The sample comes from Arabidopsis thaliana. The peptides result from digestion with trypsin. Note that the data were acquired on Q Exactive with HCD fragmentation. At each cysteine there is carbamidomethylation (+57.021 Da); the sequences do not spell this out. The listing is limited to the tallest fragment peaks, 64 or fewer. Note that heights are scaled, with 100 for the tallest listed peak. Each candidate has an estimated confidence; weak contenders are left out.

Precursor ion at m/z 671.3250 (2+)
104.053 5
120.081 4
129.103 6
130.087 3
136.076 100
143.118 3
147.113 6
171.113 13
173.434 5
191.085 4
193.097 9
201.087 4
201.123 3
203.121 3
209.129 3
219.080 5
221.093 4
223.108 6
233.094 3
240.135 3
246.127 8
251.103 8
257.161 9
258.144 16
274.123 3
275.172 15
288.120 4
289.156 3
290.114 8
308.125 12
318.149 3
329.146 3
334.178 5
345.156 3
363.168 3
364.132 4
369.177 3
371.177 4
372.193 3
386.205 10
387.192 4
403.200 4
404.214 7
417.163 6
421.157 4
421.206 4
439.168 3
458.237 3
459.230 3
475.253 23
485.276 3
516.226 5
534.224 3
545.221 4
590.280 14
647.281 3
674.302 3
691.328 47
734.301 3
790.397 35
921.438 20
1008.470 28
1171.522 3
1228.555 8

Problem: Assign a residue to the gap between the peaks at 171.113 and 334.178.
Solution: The separation is 163.065, consistent with tyrosine (Y) at residue mass 163.063.

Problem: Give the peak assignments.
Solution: 147.113 (y1 +K); 275.172 (y2 +Q); 404.214 (y3 +E); 475.253 (y4 +A); 590.280 (y5 +D); 691.328 (y6 +T); 790.397 (y7 +V); 921.438 (y8 +M); 1008.470 (y9 +S); 1228.555 (y11 +GY); 171.113 (b2 +IG); 334.178 (b3 +Y); 421.206 (b4 +S); 129.103 (y1-H2O); 130.087 (y1-NH3); 257.161 (y2-H2O); 258.144 (y2-NH3); 386.205 (y3-H2O); 387.192 (y3-NH3); 674.302 (y6-NH3); 403.200 (b4-H2O); 143.118 (a2); 191.085 (internal-SM-CO); 193.097 (internal-GY-CO); 201.087 (internal-AE); 201.123 (internal-VT); 219.080 (internal-SM); 221.093 (internal-GY); 223.108 (internal-YS-CO); 233.094 (internal-YS-H2O); 251.103 (internal-YS); 288.120 (internal-TDA); 290.114 (internal-GYS-H2O); 308.125 (internal-GYS); 318.149 (internal-SMV); 329.146 (internal-AEQ); 417.163 (internal-TDAE); 439.168 (internal-GYSM); 104.053 (Imm-M); 136.076 (Imm-Y)

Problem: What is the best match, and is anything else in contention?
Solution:
* IGYSMVTDAEQK (confidence 0.99)

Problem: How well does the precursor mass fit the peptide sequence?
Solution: Calculated m/z: 671.3214; error: +5.4 ppm.

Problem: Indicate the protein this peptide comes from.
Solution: Cysteine synthase, mitochondrial (OASC, Q43725), residues 157 to 168; the same sequence is also encoded elsewhere (other genes: 2).